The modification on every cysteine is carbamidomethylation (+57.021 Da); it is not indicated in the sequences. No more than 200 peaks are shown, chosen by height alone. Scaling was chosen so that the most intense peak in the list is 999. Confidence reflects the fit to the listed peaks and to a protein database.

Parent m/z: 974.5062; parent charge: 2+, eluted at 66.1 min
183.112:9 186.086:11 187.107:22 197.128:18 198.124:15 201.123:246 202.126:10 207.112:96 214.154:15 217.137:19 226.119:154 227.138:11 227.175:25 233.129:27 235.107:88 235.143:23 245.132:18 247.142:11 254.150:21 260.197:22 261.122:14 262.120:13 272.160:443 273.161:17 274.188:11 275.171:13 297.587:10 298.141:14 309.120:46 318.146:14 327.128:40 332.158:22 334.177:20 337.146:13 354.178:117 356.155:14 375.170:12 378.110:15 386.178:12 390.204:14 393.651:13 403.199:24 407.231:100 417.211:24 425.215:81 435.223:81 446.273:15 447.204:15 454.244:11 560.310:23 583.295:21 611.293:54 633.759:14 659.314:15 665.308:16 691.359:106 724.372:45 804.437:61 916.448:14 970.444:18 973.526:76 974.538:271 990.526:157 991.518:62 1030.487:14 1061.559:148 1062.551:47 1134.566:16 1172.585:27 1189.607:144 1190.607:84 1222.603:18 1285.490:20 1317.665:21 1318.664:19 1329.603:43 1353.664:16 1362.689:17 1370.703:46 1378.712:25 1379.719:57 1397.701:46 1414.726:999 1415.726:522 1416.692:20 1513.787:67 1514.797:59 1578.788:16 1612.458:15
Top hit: SIAYVPQQAWIMNATVR (confident)
Mods: none | Calculated mass: 1947.0037 Da | Intensity explained: 76% | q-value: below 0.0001
Ions assigned:
183.112	b2-18
186.086	NA internal
197.128	VP internal
198.124	PQ-28 internal
201.123	b2
202.126	b2 iso1
207.112	AY-28 internal
217.137	IM-28 internal
226.119	PQ internal
235.107	AY internal
245.132	IM internal
254.150	b3-18
272.160	b3
273.161	b3 iso1
274.188	y2
334.177	AYV internal
354.178	PQQ internal
407.231	a4
417.211	b4-18
425.215	PQQA internal
435.223	b4
446.273	y4
560.310	y5
611.293	PQQAW internal
691.359	y6
724.372	PQQAWI internal
804.437	y7
990.526	y8
1061.559	y9
1172.585	y10-17
1189.607	y10
1190.607	y10 iso1
1317.665	y11
1318.664	y11 iso1
1370.703	b12-18
1397.701	y12-17
1414.726	y12
1415.726	y12 iso1
1513.787	y13
1514.797	y13 iso1

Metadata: Organism(s): Leishmania mexicana MHOM/GT/2001/U1103. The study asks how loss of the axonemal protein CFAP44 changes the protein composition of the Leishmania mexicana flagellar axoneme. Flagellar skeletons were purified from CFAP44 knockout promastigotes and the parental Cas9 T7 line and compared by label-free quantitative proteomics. The sample: strain: MHOM/GT/2001/U1103 Cas9 T7; material: flagellar skeletons (axonemes) of promastigotes; genotype: parental (Cas9 T7); extract: detergent- and salt-insoluble flagellar skeleton fraction. Proteolytic enzyme: trypsin. Instrument: Q Exactive, HCD.